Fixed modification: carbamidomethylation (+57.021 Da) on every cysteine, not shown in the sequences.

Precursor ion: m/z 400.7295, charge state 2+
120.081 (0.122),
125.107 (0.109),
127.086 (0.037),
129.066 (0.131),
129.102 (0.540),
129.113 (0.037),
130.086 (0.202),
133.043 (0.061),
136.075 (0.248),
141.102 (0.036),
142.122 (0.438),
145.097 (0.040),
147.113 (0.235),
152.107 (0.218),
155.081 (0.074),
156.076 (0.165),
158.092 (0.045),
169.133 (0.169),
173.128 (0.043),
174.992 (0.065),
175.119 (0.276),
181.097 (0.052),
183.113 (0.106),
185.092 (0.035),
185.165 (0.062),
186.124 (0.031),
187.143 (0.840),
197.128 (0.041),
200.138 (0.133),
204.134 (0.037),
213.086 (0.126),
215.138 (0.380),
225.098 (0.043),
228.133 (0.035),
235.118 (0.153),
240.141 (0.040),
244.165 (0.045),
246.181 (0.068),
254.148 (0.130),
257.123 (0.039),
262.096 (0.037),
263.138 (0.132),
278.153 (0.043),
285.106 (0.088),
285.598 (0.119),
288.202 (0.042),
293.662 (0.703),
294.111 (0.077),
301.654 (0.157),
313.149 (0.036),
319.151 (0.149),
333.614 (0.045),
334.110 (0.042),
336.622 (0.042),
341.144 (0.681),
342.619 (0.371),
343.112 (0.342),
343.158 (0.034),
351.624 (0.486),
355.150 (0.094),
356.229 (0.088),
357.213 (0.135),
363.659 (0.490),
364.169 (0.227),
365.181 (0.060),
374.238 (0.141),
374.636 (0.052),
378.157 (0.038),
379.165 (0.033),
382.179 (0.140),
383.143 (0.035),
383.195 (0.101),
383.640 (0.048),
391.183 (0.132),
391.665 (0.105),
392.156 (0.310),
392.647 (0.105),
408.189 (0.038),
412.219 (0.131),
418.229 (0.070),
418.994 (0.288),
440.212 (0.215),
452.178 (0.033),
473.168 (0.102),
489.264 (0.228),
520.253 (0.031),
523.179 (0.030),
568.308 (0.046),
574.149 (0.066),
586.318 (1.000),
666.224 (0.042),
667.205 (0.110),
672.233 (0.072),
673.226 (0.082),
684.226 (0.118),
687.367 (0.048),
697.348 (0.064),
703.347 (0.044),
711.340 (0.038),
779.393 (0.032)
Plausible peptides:
* LTPDQVK (prob. 99%)
Molecular formula: C35H61N9O12 | Theoretical neutral mass: 799.4440 Da | Intensity explained: 39% | Cleavages seen: 6 of 6 | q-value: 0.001 | Species: Mus musculus | Measured neutral mass: 799.444 Da
Assignments:
  129.102 y1-18
  130.086 y1-17
  147.113 y1
  187.143 a2
  197.128 b2-18
  215.138 b2
  246.181 y2
  293.662 y5^2+
  341.144 int. PDQ
  343.158 int. DQV
  356.229 y3-18
  357.213 y3-17
  374.238 y3
  440.212 int. PDQV
  489.264 y4
  568.308 y5-18
  586.318 y5
  687.367 y6

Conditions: In terms of species, the sample is from Mus musculus. Conditions of this sample: material: prostate tissue small extracellular vesicles; extract: ultracentrifugation with iodixanol density cushion. Proteins were proteolysed with trypsin. Acquisition details: instrument Q Exactive HF, fragmentation HCD.